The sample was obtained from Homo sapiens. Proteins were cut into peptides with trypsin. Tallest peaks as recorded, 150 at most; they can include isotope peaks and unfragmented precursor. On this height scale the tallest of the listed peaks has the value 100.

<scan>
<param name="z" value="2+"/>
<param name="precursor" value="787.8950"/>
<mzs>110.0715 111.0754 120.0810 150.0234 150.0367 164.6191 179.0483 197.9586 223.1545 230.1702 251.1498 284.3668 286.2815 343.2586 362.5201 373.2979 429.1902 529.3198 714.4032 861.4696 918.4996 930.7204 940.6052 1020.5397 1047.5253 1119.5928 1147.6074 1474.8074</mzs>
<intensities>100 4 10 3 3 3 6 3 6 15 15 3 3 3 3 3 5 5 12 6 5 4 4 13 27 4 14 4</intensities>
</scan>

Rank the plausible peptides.
  [TMT6plex]-LGEGQFGEVHLC[Carbamidomethyl] - 99%

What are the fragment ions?
110.07 → Imm-H
1047.53 → b8
251.15 → int HL
230.17 → cleaved tag
714.40 → b5
120.08 → Imm-F
223.15 → int HL-CO
861.47 → b6
179.05 → y1
529.32 → b3
429.19 → y3
918.50 → b7
111.08 → Imm-H 13C
343.26 → b1

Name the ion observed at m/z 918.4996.
The ion b7 accounts for m/z 918.4996: the first 7 residues (LGEGQFG), charge 1+.

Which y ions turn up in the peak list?
y1 and y3.

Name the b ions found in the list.
b1, b3, b5, b6, b7 and b8.